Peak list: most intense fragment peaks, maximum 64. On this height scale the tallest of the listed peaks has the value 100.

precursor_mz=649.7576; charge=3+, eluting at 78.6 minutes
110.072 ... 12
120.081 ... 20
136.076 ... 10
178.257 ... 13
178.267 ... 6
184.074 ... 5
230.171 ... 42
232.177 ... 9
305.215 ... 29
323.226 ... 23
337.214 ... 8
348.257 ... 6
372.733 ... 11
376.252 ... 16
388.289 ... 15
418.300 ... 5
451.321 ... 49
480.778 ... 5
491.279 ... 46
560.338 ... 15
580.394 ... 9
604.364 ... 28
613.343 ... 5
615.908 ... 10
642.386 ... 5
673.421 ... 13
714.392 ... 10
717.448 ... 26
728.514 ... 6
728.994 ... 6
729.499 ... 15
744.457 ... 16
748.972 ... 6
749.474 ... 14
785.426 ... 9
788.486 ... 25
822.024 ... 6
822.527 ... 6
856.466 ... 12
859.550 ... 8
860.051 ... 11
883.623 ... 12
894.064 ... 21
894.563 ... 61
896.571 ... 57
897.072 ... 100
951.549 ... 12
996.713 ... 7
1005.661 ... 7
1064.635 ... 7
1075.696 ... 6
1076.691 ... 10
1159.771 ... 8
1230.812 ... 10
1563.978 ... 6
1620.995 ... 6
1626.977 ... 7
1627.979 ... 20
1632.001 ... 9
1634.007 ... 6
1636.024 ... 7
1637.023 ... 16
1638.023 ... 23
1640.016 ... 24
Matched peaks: 451.321 -> y1 | 883.623 -> y2 | 996.713 -> y3 | 1159.771 -> y4 | 580.394 -> y4²⁺ | 1230.812 -> y5 | 615.908 -> y5²⁺ | 728.994 -> y7²⁺ | 376.252 -> b1 | 491.279 -> b2 | 604.364 -> b3 | 717.448 -> b4 | 788.486 -> b5 | 951.549 -> b6 | 1064.635 -> b7 | 748.972 -> b8²⁺ | 348.257 -> a1 | 136.076 -> immonium Y | 305.215 -> tag ion
Shortlist:
- [TMTpro]-ADLIAYLK[TMTpro]K[TMTpro] (firm)
Mods: a TMTpro tag on the N-terminus, a TMTpro tag on K8 and a TMTpro tag on K9; Elemental formula: C73[13C]21H158N14[15N]6O22; Monoisotopic mass: 1946.2386 Da; Mass error: +6.3 ppm; Intensity explained: 31%; Backbone bonds with an ion: 8 of 8; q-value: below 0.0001; Protein: Cytochrome c, somatic (Cycs, P62897); Observed mass: 1946.251 Da

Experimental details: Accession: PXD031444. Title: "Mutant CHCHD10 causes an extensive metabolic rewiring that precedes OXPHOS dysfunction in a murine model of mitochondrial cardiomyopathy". Organism(s): Mus musculus. Sample details: material: heart. Proteolytic enzyme: trypsin. The fragmentation method was HCD, and the measurements were made on Orbitrap Fusion Lumos.